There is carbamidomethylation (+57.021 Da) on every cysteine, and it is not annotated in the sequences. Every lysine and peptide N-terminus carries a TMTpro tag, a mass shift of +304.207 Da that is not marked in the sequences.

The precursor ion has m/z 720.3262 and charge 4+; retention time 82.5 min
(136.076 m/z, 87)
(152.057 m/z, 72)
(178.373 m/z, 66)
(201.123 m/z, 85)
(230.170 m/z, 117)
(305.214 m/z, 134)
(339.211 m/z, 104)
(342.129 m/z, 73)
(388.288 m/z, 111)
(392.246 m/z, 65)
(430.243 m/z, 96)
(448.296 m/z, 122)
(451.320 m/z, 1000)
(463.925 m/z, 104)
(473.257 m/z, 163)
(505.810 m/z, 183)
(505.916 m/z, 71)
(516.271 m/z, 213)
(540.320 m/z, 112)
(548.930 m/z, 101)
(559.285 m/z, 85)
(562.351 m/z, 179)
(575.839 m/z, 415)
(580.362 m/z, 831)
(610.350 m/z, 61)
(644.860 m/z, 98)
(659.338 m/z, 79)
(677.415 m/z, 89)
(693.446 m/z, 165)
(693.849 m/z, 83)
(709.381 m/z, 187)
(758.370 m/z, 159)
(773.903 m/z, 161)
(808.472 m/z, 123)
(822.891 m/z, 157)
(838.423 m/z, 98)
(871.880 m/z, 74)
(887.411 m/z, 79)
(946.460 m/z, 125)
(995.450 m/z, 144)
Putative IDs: {"SAKDS(ph)AS(ph)S(ph)EEETDLEK": "95%"}
Modifications: phosphorylation on S5, phosphorylation on S7 and phosphorylation on S8
Precursor mass error: -1.2 ppm
From protein: ESF1 homolog (Esf1, Q3V1V3)
Protein positions: 682-697
Taxon: Mus musculus
Measured neutral mass: 2877.276 Da
Order not fixed by the main ion series: A2-K3, S5-T12
Ion assignments: 451.320 y1; 580.362 y2; 693.446 y3; 808.472 y4; 392.246 b1; 448.296 b3++; 505.810 b4++; 562.351 y2-H2O; 540.320 b5-H3PO4++; 575.839 b6-H3PO4++; 659.338 b7-H3PO4++; 871.880 b10-H3PO4++; 305.214 cleaved tag

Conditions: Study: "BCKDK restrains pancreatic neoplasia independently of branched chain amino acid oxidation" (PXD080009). Sampled organism(s): Mus musculus. Mouse pancreas tissue from a KRAS G12D PanIN model was analysed to study the role of BCKDK and BCKDH complex loss in pancreatic neoplasia. Phosphopeptides were enriched and quantified with TMT 16-plex labelling. Sample details: material: pancreas tissue; extract: phosphopeptide enrichment (Fe-NTA). Enzyme used for proteolysis: trypsin. Tandem mass spectra were obtained on Orbitrap Fusion Lumos by means of HCD fragmentation.